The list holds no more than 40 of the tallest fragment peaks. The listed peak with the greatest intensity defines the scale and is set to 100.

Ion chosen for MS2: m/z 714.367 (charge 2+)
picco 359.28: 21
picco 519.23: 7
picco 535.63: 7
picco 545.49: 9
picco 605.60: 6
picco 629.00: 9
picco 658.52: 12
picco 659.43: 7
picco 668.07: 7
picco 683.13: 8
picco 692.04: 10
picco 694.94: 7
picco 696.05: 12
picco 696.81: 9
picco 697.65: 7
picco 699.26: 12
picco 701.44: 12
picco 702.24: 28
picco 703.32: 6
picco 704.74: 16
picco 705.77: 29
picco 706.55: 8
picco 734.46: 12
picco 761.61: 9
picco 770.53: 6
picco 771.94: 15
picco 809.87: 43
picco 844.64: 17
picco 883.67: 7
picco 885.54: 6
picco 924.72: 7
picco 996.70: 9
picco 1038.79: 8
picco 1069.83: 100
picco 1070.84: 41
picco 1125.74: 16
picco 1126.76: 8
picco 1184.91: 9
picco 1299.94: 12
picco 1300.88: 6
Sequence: KDDPQWLIEQR
Reliability: secure, 99%
Also possible: nothing close
Modified residues: none; Molecular formula: C63H98N18O20; Share of listed intensity explained: 53%; Backbone bonds with an ion: 8 of 10; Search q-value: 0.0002
Explained peaks: 1069.83: y8 | 1070.84: y8+i | 705.77: precursor-H2O²⁺ | 359.28: b3 | 844.64: y6 | 1125.74: b9 | 658.52: y5 | 1299.94: y10 | 545.49: y4 | 1184.91: y9 | 996.70: b8 | 1126.76: b9+i | 883.67: b7 | 535.63: y8²⁺ | 770.53: b6 | 1300.88: y10+i

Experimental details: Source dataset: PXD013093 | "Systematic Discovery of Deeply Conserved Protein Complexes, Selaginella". This sample is of Selaginella moellendorffii origin. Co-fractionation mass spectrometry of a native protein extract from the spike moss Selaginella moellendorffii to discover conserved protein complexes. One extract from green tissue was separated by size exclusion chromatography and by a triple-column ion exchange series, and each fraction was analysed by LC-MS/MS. Experimental condition: run type: fraction series; material: green tissue; extract: native protein extract, size exclusion chromatography; fraction: SEC fraction 23. Proteins were proteolysed with trypsin. MS used: Orbitrap Fusion Lumos. Low-resolution MS/MS; allow 0.5 m/z on fragment masses.